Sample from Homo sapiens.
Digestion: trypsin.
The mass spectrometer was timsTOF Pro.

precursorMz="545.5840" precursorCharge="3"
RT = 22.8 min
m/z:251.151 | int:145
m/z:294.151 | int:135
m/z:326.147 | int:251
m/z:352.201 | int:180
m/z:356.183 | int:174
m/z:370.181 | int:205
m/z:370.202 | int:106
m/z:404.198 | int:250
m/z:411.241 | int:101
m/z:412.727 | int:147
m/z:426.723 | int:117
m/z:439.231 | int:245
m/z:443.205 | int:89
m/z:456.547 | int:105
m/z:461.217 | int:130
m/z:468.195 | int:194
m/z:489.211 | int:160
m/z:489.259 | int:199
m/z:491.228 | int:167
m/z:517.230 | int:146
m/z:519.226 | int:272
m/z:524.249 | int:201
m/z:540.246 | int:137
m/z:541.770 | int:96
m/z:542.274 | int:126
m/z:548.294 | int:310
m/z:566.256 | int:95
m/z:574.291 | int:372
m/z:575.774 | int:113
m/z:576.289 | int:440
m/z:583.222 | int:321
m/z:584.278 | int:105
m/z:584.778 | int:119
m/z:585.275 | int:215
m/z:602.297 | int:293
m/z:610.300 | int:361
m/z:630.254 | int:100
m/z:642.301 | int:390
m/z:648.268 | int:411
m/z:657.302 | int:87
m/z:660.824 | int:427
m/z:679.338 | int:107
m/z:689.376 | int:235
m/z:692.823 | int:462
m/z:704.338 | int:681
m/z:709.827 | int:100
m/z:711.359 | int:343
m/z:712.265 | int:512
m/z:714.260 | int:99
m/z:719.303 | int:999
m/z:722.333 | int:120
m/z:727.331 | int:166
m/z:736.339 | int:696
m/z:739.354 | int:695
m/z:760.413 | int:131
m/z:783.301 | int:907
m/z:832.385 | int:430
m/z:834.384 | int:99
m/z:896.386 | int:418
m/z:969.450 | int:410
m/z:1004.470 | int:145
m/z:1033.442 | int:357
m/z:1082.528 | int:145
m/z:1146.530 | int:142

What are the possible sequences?
YSTHLHLAEDC(+71.04)M(+15.99)K (prob. 0.99)

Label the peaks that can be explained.
y6-CH4SO 719.303, y6 783.301, y12 2+ 736.339, b6 739.354, y12-CH4SO 2+ 704.338, y5 712.265, y11 2+ 692.823, y7-CH4SO 832.385, y11-CH4SO 2+ 660.824, y7 896.386, y5-CH4SO 648.268, y8-CH4SO 969.450, y10 2+ 642.301, y10-CH4SO 2+ 610.300, y8 1033.442, a6 711.359, y4 583.222, b5 602.297, y4-CH4SO 519.226, internal STH 326.147, y3-CH4SO 404.198, internal STHL 439.231, b6 2+ 370.181, precursor-CH4SO 3+ 524.249, internal THLH 489.259, y3 468.195, internal THL 352.201, y12 3+ 491.228, y12-H2O 2+ 727.331, b4 489.211, y8 2+ 517.230, y9-CH4SO 1082.528, y9 1146.530, y2 294.151, a4 461.217, b10 2+ M+1 584.778, b7 2+ 426.723, b10 2+ 584.278